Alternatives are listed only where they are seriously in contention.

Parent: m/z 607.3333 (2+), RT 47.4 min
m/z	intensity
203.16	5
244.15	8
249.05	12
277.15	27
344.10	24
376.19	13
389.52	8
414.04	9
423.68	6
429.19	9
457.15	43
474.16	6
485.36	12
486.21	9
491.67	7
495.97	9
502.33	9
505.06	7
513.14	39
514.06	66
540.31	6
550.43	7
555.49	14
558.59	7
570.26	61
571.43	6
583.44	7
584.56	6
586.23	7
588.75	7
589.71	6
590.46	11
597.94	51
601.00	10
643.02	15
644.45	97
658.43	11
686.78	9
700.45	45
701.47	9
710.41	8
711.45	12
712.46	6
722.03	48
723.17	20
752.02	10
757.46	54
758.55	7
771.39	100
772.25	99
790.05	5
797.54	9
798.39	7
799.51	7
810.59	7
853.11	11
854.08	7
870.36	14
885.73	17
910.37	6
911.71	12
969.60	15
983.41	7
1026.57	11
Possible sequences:
1. WGLRGGPESVR | tentative
Labelled peaks:
644.45 → y6
429.19 → y8 2+
514.06 → y10 2+
244.15 → b2
513.14 → b4
570.26 → b5
344.10 → y3-NH3
485.36 → a4
597.94 → prec-H2O 2+
571.43 → b5 13C

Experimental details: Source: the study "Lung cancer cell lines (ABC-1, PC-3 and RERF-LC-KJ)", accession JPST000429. Organism of origin: Homo sapiens. Experimental condition: strain: RERF-LC-KJ; material: cells; health: lung adenocarcinoma. The peptides result from digestion with trypsin. Note that the data were acquired on LTQ Orbitrap with CID fragmentation. Fragment m/z values are accurate only to about 0.5.